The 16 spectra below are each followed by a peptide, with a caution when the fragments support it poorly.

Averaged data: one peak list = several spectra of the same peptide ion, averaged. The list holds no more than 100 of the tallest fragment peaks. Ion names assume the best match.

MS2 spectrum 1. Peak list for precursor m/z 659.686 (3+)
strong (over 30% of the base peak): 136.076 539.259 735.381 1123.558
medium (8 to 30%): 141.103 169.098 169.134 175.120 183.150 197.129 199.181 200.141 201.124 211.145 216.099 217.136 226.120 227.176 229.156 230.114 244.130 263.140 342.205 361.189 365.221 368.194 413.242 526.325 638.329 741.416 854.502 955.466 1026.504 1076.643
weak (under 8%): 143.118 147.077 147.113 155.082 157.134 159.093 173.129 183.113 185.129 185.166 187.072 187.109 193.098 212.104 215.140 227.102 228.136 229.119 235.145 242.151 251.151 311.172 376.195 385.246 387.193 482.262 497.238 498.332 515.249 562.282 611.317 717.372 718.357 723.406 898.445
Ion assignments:
735.38	y6
1123.56	y10
136.08	immonium Y
539.26	y4
368.19	y6++
199.18	a2
169.13	internal PV-CO
226.12	internal PAG
638.33	y5
955.47	y8
413.24	b4
197.13	internal PV
183.15	internal LP-CO
175.12	y1
169.10	internal PA
741.42	b7
1026.50	y9
211.15	internal LP
854.50	b8
141.10	internal PA-CO
227.18	b2
216.10	internal SQ
201.12	internal LS
263.14	internal VY
342.21	b3
526.33	b5
242.15	internal QL
562.28	y10++
173.13	internal LS-CO
898.45	y7
723.41	b7-H2O
376.20	y3
718.36	y6-NH3
229.12	internal ID
185.13	internal AL
235.15	internal VY-CO
157.13	internal AL-CO
498.33	a5
187.07	internal DA
183.11	internal LS-H2O
387.19	internal DALS
385.25	a4
717.37	y6-H2O
Peptide: LIDALSQLPAGYPVYSNR (0.99)
Backbone bonds with an ion: 14 of 17

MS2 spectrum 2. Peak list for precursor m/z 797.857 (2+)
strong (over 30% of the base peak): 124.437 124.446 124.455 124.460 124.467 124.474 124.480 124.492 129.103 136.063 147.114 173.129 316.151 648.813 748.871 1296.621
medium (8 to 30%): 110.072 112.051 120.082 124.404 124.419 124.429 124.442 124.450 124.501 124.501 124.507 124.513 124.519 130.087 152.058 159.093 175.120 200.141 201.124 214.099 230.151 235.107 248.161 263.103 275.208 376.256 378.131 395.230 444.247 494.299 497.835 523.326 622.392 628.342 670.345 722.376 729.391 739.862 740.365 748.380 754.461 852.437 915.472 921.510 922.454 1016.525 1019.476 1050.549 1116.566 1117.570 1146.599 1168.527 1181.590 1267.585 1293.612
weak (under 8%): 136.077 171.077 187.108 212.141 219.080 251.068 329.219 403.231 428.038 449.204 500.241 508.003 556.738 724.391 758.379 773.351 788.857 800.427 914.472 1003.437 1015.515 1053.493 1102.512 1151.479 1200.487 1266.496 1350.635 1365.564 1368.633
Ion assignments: none made
Peptide: not identified

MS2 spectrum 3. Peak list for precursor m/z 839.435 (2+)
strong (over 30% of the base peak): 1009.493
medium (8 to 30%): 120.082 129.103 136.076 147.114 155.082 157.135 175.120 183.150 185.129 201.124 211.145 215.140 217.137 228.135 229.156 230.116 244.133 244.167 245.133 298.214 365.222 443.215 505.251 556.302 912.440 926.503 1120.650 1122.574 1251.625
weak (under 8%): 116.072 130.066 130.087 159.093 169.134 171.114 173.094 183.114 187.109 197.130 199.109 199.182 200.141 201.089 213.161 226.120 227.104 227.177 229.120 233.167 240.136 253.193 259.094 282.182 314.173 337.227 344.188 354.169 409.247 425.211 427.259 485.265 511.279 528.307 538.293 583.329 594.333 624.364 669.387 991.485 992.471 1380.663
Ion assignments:
1009.49	y8
185.13	b2
120.08	immonium F
136.08	immonium Y
1122.57	y9
175.12	y1
183.15	internal LP-CO
505.25	y8++
157.14	a2
556.30	b5
211.15	internal LP
912.44	y7
443.22	internal ALEE
365.22	internal LPPG
298.21	b3
1251.63	y10
155.08	internal PG
427.26	b4
314.17	internal ALE
992.47	y8-NH3
259.09	internal EE
528.31	a5
991.49	y8-H2O
1380.66	y11
159.09	immonium W
538.29	b5-H2O
485.27	internal LEEL
425.21	y3
409.25	b4-H2O
669.39	b6
Peptide: LALEELPPGWFYSR (0.99)
Backbone bonds with an ion: 8 of 13

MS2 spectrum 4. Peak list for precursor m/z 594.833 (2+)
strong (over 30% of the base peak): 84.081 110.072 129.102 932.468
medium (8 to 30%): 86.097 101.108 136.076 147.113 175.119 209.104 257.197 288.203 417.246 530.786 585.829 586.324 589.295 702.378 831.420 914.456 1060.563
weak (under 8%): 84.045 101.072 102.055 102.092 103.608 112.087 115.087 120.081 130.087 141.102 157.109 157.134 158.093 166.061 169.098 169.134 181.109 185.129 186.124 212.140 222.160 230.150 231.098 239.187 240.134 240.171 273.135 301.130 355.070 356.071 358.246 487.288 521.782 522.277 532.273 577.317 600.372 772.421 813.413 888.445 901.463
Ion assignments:
84.08	immonium K-NH3
932.47	y8
288.20	y2
530.79	y9++
175.12	y1
1060.56	y9
257.20	b2
702.38	y6
589.30	y5
831.42	y7
586.32	parent-NH3++
585.83	parent-H2O++
417.25	y3
86.10	immonium L/I
914.46	y8-H2O
101.11	a1
240.17	b2-NH3
901.46	b8
84.05	immonium E-H2O
600.37	b5
521.78	y9-H2O++
772.42	b7
522.28	y9-NH3++
102.06	immonium E
158.09	y1-NH3
112.09	immonium R-NH3
487.29	b4
358.25	b3
532.27	y4
212.14	internal KT-H2O
813.41	y7-H2O
239.19	b2-H2O
231.10	internal TE
157.11	y1-H2O
230.15	internal KT
Peptide: KKTELGDELR (0.99)
Backbone bonds with an ion: 9 of 9

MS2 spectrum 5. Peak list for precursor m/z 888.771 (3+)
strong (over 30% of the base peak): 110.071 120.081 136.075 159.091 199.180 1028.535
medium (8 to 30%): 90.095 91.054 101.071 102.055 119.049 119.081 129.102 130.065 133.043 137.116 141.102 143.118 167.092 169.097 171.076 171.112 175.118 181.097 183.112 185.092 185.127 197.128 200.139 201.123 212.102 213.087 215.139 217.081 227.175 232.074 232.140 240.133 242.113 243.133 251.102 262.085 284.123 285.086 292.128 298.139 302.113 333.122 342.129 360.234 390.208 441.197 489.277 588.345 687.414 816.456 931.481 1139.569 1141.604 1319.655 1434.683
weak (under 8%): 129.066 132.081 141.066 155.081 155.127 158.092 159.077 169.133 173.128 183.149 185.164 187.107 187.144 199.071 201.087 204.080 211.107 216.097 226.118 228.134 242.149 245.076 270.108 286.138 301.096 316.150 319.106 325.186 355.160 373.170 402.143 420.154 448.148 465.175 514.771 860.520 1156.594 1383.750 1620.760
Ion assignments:
136.08	immonium Y
1028.54	y9
199.18	a2
159.09	immonium W
816.46	y7
360.23	y3
227.18	b2
101.07	immonium Q
175.12	y1
588.35	y5
687.41	y6
342.13	internal PDE
489.28	y4
102.06	immonium E
1319.66	y11
333.12	internal TC[Carbamidomethyl]A
232.14	y2
441.20	internal PDEV
298.14	internal SEV-H2O
1434.68	y12
133.04	immonium C(cam)
1139.57	y10-NH3
1156.59	y10
1620.76	y13
420.15	internal TC[Carbamidomethyl]AS
514.77	y9++
316.15	internal SEV
319.11	internal C[Carbamidomethyl]AS
373.17	internal SEVG
286.14	internal EVG
158.09	y1-NH3
448.15	internal C[Carbamidomethyl]ASE
301.10	internal C[Carbamidomethyl]AS-H2O
465.18	internal WDY
Peptide: LITC[Carbamidomethyl]ASEVGIWDYQPDEVVEKGR (0.99)
Backbone bonds with an ion: 13 of 22

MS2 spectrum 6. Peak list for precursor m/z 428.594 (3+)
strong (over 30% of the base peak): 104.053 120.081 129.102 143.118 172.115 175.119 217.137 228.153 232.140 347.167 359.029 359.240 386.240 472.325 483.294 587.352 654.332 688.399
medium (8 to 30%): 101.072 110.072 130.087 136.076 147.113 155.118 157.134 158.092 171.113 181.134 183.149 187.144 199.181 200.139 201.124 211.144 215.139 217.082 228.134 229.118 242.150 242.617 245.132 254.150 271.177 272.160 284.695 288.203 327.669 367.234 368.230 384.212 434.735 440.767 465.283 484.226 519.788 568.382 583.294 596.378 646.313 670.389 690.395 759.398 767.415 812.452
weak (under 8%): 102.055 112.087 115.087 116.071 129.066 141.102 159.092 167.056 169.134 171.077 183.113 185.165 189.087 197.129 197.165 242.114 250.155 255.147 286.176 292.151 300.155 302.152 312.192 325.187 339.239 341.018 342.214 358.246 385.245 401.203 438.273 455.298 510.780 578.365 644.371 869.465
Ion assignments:
688.40	y6
472.33	y4
587.35	y5
359.24	y3
386.24	b4
175.12	y1
483.29	b5
228.15	y4-NH3++
596.38	b6
368.23	b4-H2O
288.20	y2
812.45	b8
440.77	y8-H2O++
465.28	b5-H2O
271.18	y2-NH3
242.15	b5++
158.09	y1-NH3
568.38	a6
670.39	y6-H2O
455.30	y4-NH3
342.21	y3-NH3
358.25	a4
300.16	internal DLA
401.20	internal TDLA
578.37	b6-H2O
141.10	b3-H2O++
112.09	immonium R-NH3
242.11	internal GSP
312.19	internal PIT
Peptide: KIGSPITDLALR (0.99)
Backbone bonds with an ion: 8 of 11

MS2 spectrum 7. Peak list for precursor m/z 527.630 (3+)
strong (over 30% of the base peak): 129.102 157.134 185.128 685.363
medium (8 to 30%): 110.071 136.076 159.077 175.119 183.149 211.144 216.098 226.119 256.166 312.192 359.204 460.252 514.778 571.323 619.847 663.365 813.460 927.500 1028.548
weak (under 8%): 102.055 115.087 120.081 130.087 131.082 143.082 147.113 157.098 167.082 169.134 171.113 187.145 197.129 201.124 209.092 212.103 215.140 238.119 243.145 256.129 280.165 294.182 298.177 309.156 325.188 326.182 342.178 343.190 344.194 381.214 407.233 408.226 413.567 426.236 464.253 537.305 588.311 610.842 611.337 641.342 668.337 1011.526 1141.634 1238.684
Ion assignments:
685.36	y6
185.13	b2
157.13	a2
183.15	internal PL-CO
1028.55	y9
211.14	internal PL
619.85	y11++
927.50	y8
256.17	b3
226.12	internal PQ
175.12	y1
514.78	y9++
813.46	y7
359.20	y3
571.32	y10++
159.08	internal AS
216.10	internal TN
312.19	internal PLT
663.37	y12++
460.25	y4
243.15	internal NK
1141.63	y10
611.34	y11-NH3++
298.18	internal SPL
143.08	internal AA
344.19	internal TNK
131.08	internal AS-CO
407.23	y7++
610.84	y11-H2O++
588.31	y5
668.34	y6-NH3
280.17	internal SPL-H2O
115.09	internal AA-CO
1238.68	y11
238.12	internal ASP-H2O
294.18	internal PLT-H2O
342.18	y3-NH3
1011.53	y9-NH3
426.24	internal PLTN
197.13	internal LT-H2O
325.19	b4-H2O
215.14	internal LT
464.25	y8++
326.18	internal TNK-H2O
187.15	internal LT-CO
256.13	internal ASP
Peptide: LAASPLTNKPQTPSR (0.99)
Backbone bonds with an ion: 12 of 14

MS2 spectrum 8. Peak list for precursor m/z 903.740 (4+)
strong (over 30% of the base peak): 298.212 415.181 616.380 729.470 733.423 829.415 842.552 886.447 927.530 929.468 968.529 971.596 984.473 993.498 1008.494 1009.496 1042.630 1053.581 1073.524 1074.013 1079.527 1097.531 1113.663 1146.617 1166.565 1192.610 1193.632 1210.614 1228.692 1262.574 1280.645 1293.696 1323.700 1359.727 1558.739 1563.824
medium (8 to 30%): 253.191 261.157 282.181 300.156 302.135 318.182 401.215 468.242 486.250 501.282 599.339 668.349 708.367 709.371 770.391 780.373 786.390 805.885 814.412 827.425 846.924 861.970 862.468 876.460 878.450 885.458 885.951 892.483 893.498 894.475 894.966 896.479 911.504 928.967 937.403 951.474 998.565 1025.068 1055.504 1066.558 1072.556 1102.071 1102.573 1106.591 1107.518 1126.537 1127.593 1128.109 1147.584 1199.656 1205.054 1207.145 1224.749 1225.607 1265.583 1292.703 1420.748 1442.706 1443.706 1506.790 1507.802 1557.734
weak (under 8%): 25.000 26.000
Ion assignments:
298.21	b3
1323.70	y25-NH3++
616.38	y5
1228.69	y11
968.53	b20++
729.47	y6
971.60	y8
1042.63	y9
1053.58	b22++
842.55	y7
1359.73	y12
1563.82	y14
1113.66	y10
1146.62	b34+++
282.18	internal PLA
1199.66	b12
911.50	b19++
862.47	b18++ M+1
1025.07	b21++
1102.57	y21++ M+1
1507.80	y13 M+1
861.97	b18++
1506.79	y13
1072.56	y31+++
1207.15	y23++
1102.07	y21++
318.18	internal LGF
1066.56	y20++
Peptide: LALVGDAAHTIHPLAGQGVNLGFMDAAELIAELKR (0.99)
Backbone bonds with an ion: 19 of 34

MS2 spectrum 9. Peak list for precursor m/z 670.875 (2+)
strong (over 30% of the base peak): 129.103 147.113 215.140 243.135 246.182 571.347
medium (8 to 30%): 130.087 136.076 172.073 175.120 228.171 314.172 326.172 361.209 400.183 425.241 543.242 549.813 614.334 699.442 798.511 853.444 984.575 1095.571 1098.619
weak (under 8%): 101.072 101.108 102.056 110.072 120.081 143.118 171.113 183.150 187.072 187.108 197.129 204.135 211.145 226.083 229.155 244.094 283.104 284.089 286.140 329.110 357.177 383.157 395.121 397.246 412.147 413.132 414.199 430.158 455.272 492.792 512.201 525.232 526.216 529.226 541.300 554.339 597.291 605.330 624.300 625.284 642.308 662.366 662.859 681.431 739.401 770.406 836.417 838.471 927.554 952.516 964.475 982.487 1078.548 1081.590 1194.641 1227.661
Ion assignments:
246.18	y2
571.35	y5
215.14	a2
147.11	y1
129.10	y1-H2O
243.14	b2
1098.62	y10
1095.57	b10
549.81	y10++
130.09	y1-NH3
699.44	y6
798.51	y7
984.58	y9
326.17	internal PLD
228.17	y2-H2O
614.33	y11++
425.24	internal PLDV
172.07	internal NG
400.18	internal NGEV
361.21	y3
543.24	b5
605.33	y11-H2O++
102.06	immonium E
1081.59	y10-NH3
662.86	parent-NH3++ M+1
357.18	b3
492.79	y9++
927.55	y8
642.31	b6
662.37	parent-NH3++
541.30	y10-NH3++
414.20	b4
187.07	internal GE
526.22	b5-NH3
625.28	b6-NH3
183.15	internal PL-CO
226.08	internal EN-H2O
244.09	internal EN
1227.66	y11
1194.64	b11
681.43	y6-H2O
1078.55	b10-NH3
430.16	internal ENGE
211.15	internal PL
286.14	internal GEV
770.41	b7
455.27	y8-H2O++
525.23	b5-H2O
229.16	y2-NH3
624.30	b6-H2O
101.11	immonium K
Peptide: LENGEVKPLDVK (0.99)
Backbone bonds with an ion: 10 of 11

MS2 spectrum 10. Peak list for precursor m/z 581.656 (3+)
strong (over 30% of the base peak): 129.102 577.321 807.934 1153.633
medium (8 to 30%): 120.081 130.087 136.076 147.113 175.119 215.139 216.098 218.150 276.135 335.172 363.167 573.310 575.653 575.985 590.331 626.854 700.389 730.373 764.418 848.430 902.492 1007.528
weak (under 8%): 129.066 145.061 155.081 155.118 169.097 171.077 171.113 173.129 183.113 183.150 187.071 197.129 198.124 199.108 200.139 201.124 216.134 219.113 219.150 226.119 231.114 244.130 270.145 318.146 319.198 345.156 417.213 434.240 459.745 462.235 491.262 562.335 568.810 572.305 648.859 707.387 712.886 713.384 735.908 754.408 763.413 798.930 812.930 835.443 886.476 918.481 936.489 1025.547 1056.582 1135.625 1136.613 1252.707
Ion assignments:
129.10	y1-H2O
1153.63	y11
577.32	y11++
807.93	y16++
147.11	y1
120.08	immonium F
363.17	internal SGAF
764.42	y15++
130.09	y1-NH3
216.10	internal SGA
276.14	internal GAF
575.99	parent-NH3+++
730.37	y7
626.85	y12++
218.15	y2
590.33	b6
700.39	y13++
575.65	parent-H2O+++
798.93	b16++
713.38	b14++ M+1
216.13	b2
712.89	b14++
187.07	internal GE
197.13	internal VP
1136.61	y11-NH3
171.11	internal GI
491.26	b5
1252.71	y12
199.11	b2-NH3
886.48	y8
763.41	b15++
735.91	y14++
198.12	b2-H2O
568.81	y11-NH3++
648.86	b13++
200.14	y2-H2O
1135.63	y11-H2O
201.12	y2-NH3
1056.58	y10
319.20	y3
754.41	b15-H2O++
562.34	a6
129.07	internal GA
145.06	internal SG
219.11	internal AF
155.08	internal PG
Peptide: KSGAFVPGIRPGEQTAK (0.99)
Backbone bonds with an ion: 13 of 16

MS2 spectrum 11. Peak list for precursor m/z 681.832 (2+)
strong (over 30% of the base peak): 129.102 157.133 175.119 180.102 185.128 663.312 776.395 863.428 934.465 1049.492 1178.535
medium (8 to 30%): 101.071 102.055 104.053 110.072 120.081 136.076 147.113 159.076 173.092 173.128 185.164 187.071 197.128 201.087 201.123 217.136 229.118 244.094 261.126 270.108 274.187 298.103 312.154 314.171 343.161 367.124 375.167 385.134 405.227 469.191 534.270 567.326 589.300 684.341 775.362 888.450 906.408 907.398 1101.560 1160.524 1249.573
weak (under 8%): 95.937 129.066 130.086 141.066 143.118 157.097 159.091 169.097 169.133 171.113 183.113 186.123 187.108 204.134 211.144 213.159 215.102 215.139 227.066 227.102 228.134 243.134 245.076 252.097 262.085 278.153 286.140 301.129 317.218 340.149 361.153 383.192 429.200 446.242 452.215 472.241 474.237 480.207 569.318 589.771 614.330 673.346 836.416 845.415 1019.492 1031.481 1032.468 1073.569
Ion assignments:
185.13	b2
863.43	y7
1049.49	y9
157.13	a2
663.31	y5
1178.54	y10
175.12	y1
776.40	y6
934.47	y8
534.27	y4
102.06	immonium E
201.09	internal AE
1249.57	y11
405.23	y3
201.12	internal SL
1160.52	y10-H2O
314.17	b3
173.09	internal AE-CO
159.08	internal AS
187.07	internal N[Deamidated]A
104.05	immonium M
173.13	internal SL-CO
274.19	y2
227.07	internal EN[Deamidated]-H2O
1032.47	y9-NH3
1031.48	y9-H2O
589.77	y10++
215.14	internal LE-CO
141.07	internal AS-H2O
245.08	internal EN[Deamidated]
243.13	internal LE
183.11	internal SL-H2O
845.42	y7-H2O
429.20	b4
Peptide: LAEN[Deamidated]ASLEEMVR (0.99)
Backbone bonds with an ion: 11 of 11

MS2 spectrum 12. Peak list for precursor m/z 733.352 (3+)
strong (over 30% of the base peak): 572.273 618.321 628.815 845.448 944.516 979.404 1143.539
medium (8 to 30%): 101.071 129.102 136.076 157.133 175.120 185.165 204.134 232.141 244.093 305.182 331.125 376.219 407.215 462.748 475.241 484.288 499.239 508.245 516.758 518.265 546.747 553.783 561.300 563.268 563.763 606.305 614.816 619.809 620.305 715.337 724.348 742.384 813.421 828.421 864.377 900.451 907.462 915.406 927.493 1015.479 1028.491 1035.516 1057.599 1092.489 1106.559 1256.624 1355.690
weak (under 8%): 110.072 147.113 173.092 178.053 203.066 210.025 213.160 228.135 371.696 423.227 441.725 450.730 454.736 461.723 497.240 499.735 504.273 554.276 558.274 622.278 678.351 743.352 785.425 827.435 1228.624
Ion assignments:
979.40	y9
915.41	y17++
518.27	b10++
101.07	immonium Q
1106.56	b11
1092.49	y10
907.46	b9
232.14	y2
553.78	b11++
546.75	y10++
864.38	y8
475.24	y4
1028.49	y10-CH4SO
157.13	a2
175.12	y1
1035.52	b10
554.28	b11++ M+1
743.35	y7-CH4SO
622.28	y5
110.07	immonium H
558.27	y5-CH4SO
Peptide: LAIAHSADQQALN[Deamidated]GGQM[Oxidation]GWGR (0.99)
Backbone bonds with an ion: 10 of 20

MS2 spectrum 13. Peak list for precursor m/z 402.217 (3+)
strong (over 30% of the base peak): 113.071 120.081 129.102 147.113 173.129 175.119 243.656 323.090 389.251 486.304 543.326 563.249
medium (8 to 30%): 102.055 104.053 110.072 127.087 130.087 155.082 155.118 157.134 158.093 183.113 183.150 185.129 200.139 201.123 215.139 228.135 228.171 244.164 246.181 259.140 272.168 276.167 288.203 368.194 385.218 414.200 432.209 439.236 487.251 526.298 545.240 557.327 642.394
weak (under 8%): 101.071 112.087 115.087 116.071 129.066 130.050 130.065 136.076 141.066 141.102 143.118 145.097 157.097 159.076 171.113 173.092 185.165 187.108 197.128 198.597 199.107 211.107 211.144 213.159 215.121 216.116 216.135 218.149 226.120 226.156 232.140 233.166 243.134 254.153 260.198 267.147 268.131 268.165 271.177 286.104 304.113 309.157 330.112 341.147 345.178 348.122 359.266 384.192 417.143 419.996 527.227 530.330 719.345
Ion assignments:
543.33	y5
175.12	y1
486.30	y4
389.25	y3
563.25	b5
243.66	y4++
104.05	immonium M
276.17	y2
545.24	b5-H2O
432.21	b4
642.39	y6
414.20	b4-H2O
158.09	y1-NH3
102.06	immonium E
272.17	y5++
259.14	y2-NH3
526.30	y5-NH3
199.11	b2-NH3
112.09	immonium R-NH3
173.09	b3++
216.14	b2
268.17	internal GPL
286.10	internal SES-H2O
304.11	internal SES
719.35	b7
254.15	internal VGP
345.18	b3
330.11	internal ESM-H2O
348.12	internal ESM
Peptide: KSESMVGPLTR (0.99)
Backbone bonds with an ion: 9 of 10

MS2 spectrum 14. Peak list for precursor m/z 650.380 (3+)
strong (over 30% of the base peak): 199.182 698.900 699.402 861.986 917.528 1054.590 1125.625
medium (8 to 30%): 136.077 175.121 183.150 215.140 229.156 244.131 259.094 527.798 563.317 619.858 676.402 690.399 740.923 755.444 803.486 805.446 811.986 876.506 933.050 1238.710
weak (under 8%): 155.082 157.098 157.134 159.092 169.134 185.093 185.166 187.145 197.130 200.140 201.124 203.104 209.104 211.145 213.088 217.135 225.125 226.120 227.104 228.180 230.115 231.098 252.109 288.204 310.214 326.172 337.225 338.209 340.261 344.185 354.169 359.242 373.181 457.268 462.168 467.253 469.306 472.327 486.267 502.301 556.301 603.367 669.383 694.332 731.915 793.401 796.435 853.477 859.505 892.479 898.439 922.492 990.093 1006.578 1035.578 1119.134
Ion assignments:
199.18	a2
861.99	y15++
1054.59	y9
1125.63	y10
917.53	y8
175.12	y1
690.40	y6
805.45	y14++
527.80	y9++
740.92	y13++
803.49	y7
1238.71	y11
259.09	internal EE
676.40	y12++
563.32	y10++
619.86	y11++
796.44	y14-H2O++
603.37	y5
853.48	y15-NH3++
359.24	y3
201.12	internal LS
472.33	y4
731.92	y13-H2O++
209.10	internal AH
288.20	y2
340.26	b3
231.10	internal EE-CO
469.31	b4
252.11	internal HN
Peptide: LILEELLAHNLSMLALR (0.99)
Backbone bonds with an ion: 15 of 16

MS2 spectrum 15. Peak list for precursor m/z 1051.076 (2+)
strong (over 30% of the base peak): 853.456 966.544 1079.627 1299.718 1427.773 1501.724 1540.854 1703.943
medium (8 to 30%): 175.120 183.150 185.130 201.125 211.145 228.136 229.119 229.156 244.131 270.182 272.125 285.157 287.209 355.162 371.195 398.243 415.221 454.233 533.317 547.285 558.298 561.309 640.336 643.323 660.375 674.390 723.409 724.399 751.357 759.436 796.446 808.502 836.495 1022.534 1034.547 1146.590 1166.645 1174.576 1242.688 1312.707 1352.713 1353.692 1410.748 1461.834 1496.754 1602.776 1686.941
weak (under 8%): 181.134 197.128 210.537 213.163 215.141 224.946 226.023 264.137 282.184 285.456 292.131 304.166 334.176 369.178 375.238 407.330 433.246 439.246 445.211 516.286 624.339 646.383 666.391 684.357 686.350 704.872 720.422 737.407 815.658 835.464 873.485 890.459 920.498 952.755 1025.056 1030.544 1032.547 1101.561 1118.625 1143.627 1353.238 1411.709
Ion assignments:
1299.72	y12
853.46	y8
1427.77	y13
1540.85	y14
966.54	y9
1079.63	y10
1703.94	y15
1410.75	y13-NH3
1461.83	b13
1242.69	y11
415.22	y4
1686.94	b15
561.31	b5
211.15	internal PL
398.24	b4
270.18	b3
183.15	internal PL-CO
228.14	internal VQ
285.16	internal GVQ
674.39	b6
640.34	y6
533.32	a5
1022.53	b9
185.13	internal LA
796.45	y7
292.13	internal QY
264.14	internal QY-CO
282.18	internal PLA
439.25	internal GRPQ
334.18	internal GYL
Peptide: LGVQYLQGYLIGRPQPLAD (0.99)
Backbone bonds with an ion: 12 of 18

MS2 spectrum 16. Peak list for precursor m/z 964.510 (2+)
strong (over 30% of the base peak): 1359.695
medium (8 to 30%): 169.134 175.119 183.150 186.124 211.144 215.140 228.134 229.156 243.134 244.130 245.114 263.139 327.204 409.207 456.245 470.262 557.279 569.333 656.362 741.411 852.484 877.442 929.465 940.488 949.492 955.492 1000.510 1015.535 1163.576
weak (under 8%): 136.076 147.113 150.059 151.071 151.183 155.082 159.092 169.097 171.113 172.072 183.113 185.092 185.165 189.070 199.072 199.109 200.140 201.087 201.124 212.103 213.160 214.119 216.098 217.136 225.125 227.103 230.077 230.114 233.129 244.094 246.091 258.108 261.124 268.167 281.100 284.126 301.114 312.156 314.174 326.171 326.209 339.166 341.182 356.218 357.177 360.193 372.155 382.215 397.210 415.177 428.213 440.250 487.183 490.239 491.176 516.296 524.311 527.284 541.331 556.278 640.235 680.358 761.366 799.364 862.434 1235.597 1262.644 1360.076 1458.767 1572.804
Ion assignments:
1359.70	y12
243.13	b2
741.41	y6
215.14	a2
929.47	y8
175.12	y1
1163.58	y10
470.26	b4
456.25	internal EINV
569.33	b5
1000.51	y9
327.20	internal INV
357.18	internal EIN
136.08	immonium Y
516.30	y4
356.22	b3
1262.64	y11
1572.80	y14
541.33	a5
360.19	internal PVY
339.17	internal EIN-H2O
1458.77	y13
680.36	y12++
225.13	b2-H2O
Peptide: LEINVPVYAGMPQPIMR (0.99)
Backbone bonds with an ion: 11 of 16

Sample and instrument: The sample material stems from Escherichia coli. The spectra were recorded with HCD fragmentation.